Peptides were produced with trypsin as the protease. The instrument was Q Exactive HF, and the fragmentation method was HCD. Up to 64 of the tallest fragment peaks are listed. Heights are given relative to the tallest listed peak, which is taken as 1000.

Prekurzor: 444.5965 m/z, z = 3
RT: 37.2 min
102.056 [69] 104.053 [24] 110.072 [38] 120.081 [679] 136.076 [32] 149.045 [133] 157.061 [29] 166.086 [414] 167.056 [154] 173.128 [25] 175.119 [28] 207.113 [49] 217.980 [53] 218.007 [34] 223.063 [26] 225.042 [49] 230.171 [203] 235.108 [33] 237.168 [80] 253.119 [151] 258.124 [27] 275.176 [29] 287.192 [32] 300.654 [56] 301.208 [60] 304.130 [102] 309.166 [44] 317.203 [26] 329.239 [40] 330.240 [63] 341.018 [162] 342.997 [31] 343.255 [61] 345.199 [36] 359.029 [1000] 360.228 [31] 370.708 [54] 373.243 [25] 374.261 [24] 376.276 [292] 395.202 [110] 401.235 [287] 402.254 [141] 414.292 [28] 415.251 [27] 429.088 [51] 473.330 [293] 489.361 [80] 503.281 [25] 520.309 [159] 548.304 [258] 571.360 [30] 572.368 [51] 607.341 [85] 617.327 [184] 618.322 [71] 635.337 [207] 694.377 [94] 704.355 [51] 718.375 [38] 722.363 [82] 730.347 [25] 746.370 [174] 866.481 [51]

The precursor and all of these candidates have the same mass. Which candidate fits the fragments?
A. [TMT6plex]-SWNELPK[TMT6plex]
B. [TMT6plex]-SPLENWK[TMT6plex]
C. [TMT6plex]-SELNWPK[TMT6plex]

[TMT6plex]-SWNELPK[TMT6plex], candidate A.

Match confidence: 99%
What each peak is: y2 at 473.33 | y1 at 376.28 | whole tag at 230.17 | b3 at 617.33 | b4 at 746.37 | y2++ at 237.17 | imm. E at 102.06 | a4 at 718.38 | y5++ at 415.25 | b1 at 317.20 | b2 at 503.28